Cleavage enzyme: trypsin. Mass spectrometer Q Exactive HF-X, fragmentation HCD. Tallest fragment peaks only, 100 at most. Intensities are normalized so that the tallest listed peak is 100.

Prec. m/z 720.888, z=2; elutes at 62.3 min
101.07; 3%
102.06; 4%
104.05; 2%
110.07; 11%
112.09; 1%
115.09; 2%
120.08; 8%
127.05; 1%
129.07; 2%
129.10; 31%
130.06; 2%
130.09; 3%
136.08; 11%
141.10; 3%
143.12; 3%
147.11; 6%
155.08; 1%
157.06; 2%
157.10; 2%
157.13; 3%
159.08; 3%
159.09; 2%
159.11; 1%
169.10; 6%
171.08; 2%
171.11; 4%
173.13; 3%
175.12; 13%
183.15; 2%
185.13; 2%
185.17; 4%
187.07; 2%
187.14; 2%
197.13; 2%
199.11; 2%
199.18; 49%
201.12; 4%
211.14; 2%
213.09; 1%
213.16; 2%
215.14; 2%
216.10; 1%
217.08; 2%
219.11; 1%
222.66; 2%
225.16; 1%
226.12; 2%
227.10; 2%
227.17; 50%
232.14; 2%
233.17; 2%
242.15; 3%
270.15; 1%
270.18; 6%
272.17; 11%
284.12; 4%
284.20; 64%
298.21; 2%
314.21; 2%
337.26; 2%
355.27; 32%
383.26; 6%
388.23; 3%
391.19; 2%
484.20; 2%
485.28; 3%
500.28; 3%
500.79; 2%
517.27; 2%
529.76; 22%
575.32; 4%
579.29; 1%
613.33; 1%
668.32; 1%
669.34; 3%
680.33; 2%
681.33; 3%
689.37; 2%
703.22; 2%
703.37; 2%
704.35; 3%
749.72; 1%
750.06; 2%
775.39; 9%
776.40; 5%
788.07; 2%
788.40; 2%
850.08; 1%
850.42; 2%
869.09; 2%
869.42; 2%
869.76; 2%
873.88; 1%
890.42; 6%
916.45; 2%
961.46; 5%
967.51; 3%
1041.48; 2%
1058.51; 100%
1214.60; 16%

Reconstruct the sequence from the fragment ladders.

At charge 2+, a precursor m/z of 720.888 gives a neutral mass of 1439.761 Da.

Beginning at water plus a proton (19.018), read the y ions from the C-terminus:
y1 175.12: +156.10 = R
y3 391.19: +216.07 = a gap that could be D + T, or E + S
y5 575.32: +184.13 = a gap that could be A + L/I
y6 704.35: +129.03 = E
y7 775.39: +71.04 = A
y8 890.42: +115.03 = D
y9 961.46: +71.04 = A
y10 1058.51: +97.05 = P
y? 1214.60: +156.09 = a gap that could be R, or G + V
MH+ exceeds the last y ion by 226.17, corresponding to maybe L/I + L/I

Starting from a proton (1.007), the b series reads from the N-terminus:
b2 227.17: +226.16 = maybe L/I + L/I
b3 284.20: +57.03 = G
b4 383.26: +99.06 = V

Result: [gap 226.16]GVPADAE[gap 184.13][gap 216.07]R, incomplete where a mass is shown.

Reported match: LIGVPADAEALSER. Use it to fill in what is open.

Gap 226.16 -> LI (226.168)
Gap 184.13 -> AL (184.121)
Gap 216.07 -> SE (216.075)
Total: 1439.762 Da calculated, 1439.761 Da from the precursor.

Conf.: 0.99
Ion assignments:
E immonium: 102.06
R-NH3 immonium: 112.09
int GV-CO: 129.10
int PA-CO: 141.10
int IG-CO: 143.12
int GV: 157.10
int AL-CO: 157.13
int AD-CO: 159.08
int PA: 169.10
int IG: 171.11
int LS-CO: 173.13
y1: 175.12
int AL: 185.13
int AD: 187.07
int VP: 197.13
a2: 199.18
int LS: 201.12
int SE: 217.08
b2: 227.17
int IGV: 270.18
int PAD: 284.12
b3: 284.20
a4: 355.27
b4: 383.26
y3: 391.19
int PADAE: 484.20
y10(2+): 529.76
y5: 575.32
y11(2+): 579.29
y6: 704.35
y7: 775.39
y8: 890.42
y9: 961.46
y10-NH3: 1041.48
y10: 1058.51
y12: 1214.60